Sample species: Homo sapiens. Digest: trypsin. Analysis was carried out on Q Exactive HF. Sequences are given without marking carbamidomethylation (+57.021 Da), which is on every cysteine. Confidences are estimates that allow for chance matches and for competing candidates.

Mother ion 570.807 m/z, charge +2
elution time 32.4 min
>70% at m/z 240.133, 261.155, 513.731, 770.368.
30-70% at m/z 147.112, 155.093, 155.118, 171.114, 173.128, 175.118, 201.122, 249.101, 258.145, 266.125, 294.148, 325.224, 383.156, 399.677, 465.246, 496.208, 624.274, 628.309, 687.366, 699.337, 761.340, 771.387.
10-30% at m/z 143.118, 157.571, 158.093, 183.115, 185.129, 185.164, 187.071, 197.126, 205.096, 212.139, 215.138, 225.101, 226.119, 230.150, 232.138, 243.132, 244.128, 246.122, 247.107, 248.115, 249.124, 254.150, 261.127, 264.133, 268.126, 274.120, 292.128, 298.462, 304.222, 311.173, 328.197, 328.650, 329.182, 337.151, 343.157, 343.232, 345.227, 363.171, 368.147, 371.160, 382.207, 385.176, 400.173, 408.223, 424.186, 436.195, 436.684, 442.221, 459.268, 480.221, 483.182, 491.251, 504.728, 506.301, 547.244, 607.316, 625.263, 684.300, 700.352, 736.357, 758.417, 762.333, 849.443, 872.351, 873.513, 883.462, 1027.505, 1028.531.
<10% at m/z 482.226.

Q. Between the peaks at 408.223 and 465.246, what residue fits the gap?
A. It works out to 57.023, which fits glycine (G) (residue mass 57.021).

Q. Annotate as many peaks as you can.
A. y1 +K 147.112, y2 +N 261.155, y3 +F 408.223, y4 +G 465.246, y5 +Y 628.309, y6 +A 699.337, y8 +IA 883.462, y10 +GS 1027.505, b2 +LG 171.114, b3 +S 258.145, y2-17 244.128, b3-18 240.133, a2 143.118, a3 230.150, int AYG 292.128, int GSIA 329.182

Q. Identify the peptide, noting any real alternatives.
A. LGSIAAYGFNK (0.99)

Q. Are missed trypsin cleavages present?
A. Missed sites: 0.

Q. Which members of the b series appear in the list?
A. b2 and b3.

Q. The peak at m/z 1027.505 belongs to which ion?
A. The identity of the m/z 1027.505 peak is y10: the last 10 residues (GSIAAYGFNK), charge 1+.

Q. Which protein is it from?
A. Cytosolic 5'-nucleotidase 1B (NT5C1B, Q96P26), residues 596 to 606.